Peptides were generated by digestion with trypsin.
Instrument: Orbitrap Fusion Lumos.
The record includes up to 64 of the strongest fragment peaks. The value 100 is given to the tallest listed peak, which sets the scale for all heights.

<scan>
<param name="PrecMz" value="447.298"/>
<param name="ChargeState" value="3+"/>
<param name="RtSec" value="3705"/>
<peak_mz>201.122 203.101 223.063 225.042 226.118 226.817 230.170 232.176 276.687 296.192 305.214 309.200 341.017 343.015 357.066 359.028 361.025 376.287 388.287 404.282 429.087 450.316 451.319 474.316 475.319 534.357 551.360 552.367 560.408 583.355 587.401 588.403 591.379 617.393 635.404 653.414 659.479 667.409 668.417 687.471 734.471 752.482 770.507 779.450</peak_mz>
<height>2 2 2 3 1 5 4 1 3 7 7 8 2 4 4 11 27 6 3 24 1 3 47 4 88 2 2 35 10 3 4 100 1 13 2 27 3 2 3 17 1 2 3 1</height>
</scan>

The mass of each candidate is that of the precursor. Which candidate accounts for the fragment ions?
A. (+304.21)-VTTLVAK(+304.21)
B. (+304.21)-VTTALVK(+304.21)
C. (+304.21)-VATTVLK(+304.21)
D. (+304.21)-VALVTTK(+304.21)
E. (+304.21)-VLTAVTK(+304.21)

Option D: (+304.21)-VALVTTK(+304.21). Counting the matched b and y ions gives 2 for A, 2 for B, 3 for C, 9 for D and 4 for E.

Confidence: confident
Fragment ions: 451.319 -> y1 | 552.367 -> y2 | 276.687 -> y2++ | 653.414 -> y3 | 752.482 -> y4 | 404.282 -> b1 | 475.319 -> b2 | 588.403 -> b3 | 687.471 -> b4 | 534.357 -> y2-H2O | 635.404 -> y3-H2O | 734.471 -> y4-H2O | 770.507 -> b5-H2O | 376.287 -> a1 | 560.408 -> a3 | 659.479 -> a4 | 201.122 -> VT internal | 203.101 -> TT internal | 305.214 -> intact tag